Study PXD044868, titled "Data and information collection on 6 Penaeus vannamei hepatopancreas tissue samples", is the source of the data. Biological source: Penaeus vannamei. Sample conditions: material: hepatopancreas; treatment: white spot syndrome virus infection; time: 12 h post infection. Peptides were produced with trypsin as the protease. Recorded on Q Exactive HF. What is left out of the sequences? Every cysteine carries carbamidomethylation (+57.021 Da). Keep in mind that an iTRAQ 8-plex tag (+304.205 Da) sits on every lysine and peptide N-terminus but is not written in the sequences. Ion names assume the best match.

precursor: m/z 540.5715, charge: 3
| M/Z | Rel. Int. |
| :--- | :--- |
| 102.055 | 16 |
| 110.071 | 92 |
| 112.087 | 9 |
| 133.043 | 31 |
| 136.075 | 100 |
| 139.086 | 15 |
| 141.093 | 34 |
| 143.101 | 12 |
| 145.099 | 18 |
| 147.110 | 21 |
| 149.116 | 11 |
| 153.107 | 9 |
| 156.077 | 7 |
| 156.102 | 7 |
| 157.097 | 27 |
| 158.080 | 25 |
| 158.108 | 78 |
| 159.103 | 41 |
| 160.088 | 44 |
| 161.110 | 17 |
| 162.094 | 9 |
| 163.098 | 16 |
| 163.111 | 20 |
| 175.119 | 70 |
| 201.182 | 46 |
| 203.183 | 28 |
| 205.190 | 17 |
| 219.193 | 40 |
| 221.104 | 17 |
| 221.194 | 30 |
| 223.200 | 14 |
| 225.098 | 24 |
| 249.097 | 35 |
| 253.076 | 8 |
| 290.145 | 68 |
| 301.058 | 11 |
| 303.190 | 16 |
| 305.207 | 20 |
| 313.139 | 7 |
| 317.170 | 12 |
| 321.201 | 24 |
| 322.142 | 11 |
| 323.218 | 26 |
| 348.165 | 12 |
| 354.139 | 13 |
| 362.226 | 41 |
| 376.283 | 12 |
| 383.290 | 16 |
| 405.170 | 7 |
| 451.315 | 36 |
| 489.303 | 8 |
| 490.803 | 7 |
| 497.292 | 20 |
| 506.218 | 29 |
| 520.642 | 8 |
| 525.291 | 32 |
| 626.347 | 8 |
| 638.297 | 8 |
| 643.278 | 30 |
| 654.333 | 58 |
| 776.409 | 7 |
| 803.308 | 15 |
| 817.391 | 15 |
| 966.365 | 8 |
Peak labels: {"102.055": "E immonium", "110.071": "H immonium", "112.087": "R-NH3 immonium", "133.043": "C(cam) immonium", "136.075": "Y immonium", "175.119": "y1", "290.145": "y2", "313.139": "y5-H2O++", "322.142": "y5++", "354.139": "int. HTD", "362.226": "b1", "405.170": "y3", "497.292": "a2", "506.218": "y4", "525.291": "b2", "626.347": "a3", "643.278": "y5", "654.333": "b3", "803.308": "y6", "817.391": "b4", "966.365": "y7"}
Best match: GYEYCHTDDR, 99%
Modified residues: only the fixed ones; Matched intensity: 43%; Backbone bonds with an ion: 9 of 9; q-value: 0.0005; Protein match: Carboxypeptidase B (C7M84_024973, A0A3R7SYN4); Location: 31-40; Stretches of unproven order: none